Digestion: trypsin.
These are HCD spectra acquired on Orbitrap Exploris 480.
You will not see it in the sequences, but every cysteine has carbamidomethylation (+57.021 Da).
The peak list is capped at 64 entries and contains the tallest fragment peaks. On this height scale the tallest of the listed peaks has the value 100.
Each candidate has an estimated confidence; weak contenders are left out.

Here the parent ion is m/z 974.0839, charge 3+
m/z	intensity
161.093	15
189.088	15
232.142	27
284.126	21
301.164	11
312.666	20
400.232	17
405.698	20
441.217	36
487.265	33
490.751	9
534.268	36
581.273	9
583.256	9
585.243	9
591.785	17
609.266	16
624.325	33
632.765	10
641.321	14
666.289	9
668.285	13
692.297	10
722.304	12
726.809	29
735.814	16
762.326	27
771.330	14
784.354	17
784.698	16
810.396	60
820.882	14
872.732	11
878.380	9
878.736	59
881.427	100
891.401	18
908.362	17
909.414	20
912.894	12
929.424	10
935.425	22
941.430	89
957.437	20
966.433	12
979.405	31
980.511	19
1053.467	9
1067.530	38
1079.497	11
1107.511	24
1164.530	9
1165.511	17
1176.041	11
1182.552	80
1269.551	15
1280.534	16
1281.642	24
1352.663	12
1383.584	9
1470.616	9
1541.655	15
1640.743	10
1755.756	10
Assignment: TSPADHGGSVGSESGGSAVDSVAGEHSVS[Phospho]GR (very strong)
Modifications: phosphorylation on S29
Molecular formula: C112H179N38O52P
Calculated mass: 2919.2268 Da
Share of listed intensity explained: 83%
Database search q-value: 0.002
Neutral mass: 2919.230 Da
Order not fixed by the main ion series: T1-S2, P3-H6, G8-V10, E13-S14, S21-V22, G24-E25, S27-S29, G30-R31
Identified fragments: 161.093 [a2], 189.088 [b2], 232.142 [y2], 284.126 [PAD internal], 301.164 [y3-H3PO4], 312.666 [y6-H3PO4++], 400.232 [y4-H3PO4], 405.698 [y8-H3PO4++], 441.217 [y9-H3PO4++], 487.265 [y5-H3PO4], 490.751 [y10-H3PO4++], 534.268 [y11-H3PO4++], 581.273 [a6], 583.256 [y11++], 585.243 [y5], 591.785 [y12-H3PO4++], 609.266 [b6], 624.325 [y6-H3PO4], 641.321 [y13-H3PO4++], 666.289 [b7], 692.297 [b16++], 722.304 [y6], 726.809 [b17-H2O++], 735.814 [b17++], 762.326 [b18-H2O++], 771.330 [b18++], 810.396 [y8-H3PO4], 820.882 [y18-H3PO4++], 878.380 [b20++], 881.427 [y9-H3PO4], 891.401 [b10-H2O], 908.362 [y8], 909.414 [b10], 912.894 [b21-H2O++], 941.430 [prec-H3PO4+++], 957.437 [y21-H3PO4++], 966.433 [b11], 979.405 [y9], 1053.467 [b12], 1067.530 [y11-H3PO4], 1107.511 [y25-H3PO4++], 1165.511 [y11], 1176.041 [y26-H3PO4++], 1182.552 [y12-H3PO4], 1269.551 [b14], 1280.534 [y12], 1352.663 [y14-H3PO4], 1383.584 [b16], 1470.616 [b17], 1541.655 [b18], 1755.756 [b20]